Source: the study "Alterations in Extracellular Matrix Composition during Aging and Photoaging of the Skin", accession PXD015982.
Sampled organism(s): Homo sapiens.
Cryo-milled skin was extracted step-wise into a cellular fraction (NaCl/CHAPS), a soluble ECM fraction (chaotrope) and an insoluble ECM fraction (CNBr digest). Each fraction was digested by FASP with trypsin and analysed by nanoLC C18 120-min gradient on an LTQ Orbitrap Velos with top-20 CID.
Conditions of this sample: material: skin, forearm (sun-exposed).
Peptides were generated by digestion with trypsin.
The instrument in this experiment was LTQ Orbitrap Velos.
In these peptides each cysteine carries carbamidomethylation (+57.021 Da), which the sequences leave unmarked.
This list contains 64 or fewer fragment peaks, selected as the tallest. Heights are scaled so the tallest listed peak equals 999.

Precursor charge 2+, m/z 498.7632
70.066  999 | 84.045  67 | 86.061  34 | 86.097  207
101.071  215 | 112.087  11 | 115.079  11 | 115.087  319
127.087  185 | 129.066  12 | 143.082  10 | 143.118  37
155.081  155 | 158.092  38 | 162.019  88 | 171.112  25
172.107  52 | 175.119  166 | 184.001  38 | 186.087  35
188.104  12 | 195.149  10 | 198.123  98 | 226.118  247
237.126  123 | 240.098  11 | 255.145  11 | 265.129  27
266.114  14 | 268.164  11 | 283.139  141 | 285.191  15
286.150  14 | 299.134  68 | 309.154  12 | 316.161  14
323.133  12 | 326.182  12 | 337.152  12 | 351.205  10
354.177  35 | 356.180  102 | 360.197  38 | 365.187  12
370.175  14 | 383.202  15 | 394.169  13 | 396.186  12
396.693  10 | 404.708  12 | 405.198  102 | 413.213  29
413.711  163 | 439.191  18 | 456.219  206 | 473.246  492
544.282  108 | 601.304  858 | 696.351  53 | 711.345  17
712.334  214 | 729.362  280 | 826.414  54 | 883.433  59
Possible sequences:
* LGPQGAP(+15.99)GQR (confidence 0.90)
Modifications: oxidation on P7
Chemical formula: C41H69N15O14
Backbone bonds with an ion: 8 of 9
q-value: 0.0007
Protein match: Collagen alpha-2(V) chain (COL5A2, P05997)
Position in protein: 347-356
Measured neutral mass: 995.512 Da
Residues the ladder does not order: G8-Q9
Peak assignments:
70.066  999 immonium P | 84.045  67 immonium Q-NH3 | 86.061  34 ? | 86.097  207 immonium L/I
101.071  215 immonium Q | 112.087  11 immonium R-NH3 | 115.079  11 ? | 115.087  319 ?
127.087  185 int. GP-CO | 129.066  12 int. GA | 143.082  10 ? | 143.118  37 a2
155.081  155 int. GP | 158.092  38 y1-NH3 | 162.019  88 ? | 171.112  25 b2
172.107  52 ? | 175.119  166 y1 | 184.001  38 ? | 186.087  35 int. QG
188.104  12 ? | 195.149  10 ? | 198.123  98 int. PQ-CO | 226.118  247 int. PQ
237.126  123 ? | 240.098  11 ? | 255.145  11 ? | 265.129  27 ?
266.114  14 ? | 268.164  11 b3 | 283.139  141 int. GPQ | 285.191  15 ?
286.150  14 y2-NH3 | 299.134  68 int. P(+15.99)GQ | 309.154  12 ? | 316.161  14 ?
323.133  12 ? | 326.182  12 ? | 337.152  12 ? | 351.205  10 ?
354.177  35 int. PQGA | 356.180  102 ? | 360.197  38 y3 | 365.187  12 y7²⁺
370.175  14 ? | 383.202  15 ? | 394.169  13 ? | 396.186  12 ?
396.693  10 ? | 404.708  12 ? | 405.198  102 y8-NH3²⁺ | 413.213  29 ?
413.711  163 y8²⁺ | 439.191  18 ? | 456.219  206 y4-NH3 | 473.246  492 y4
544.282  108 y5 | 601.304  858 y6 | 696.351  53 ? | 711.345  17 ?
712.334  214 y7-NH3 | 729.362  280 y7 | 826.414  54 y8 | 883.433  59 y9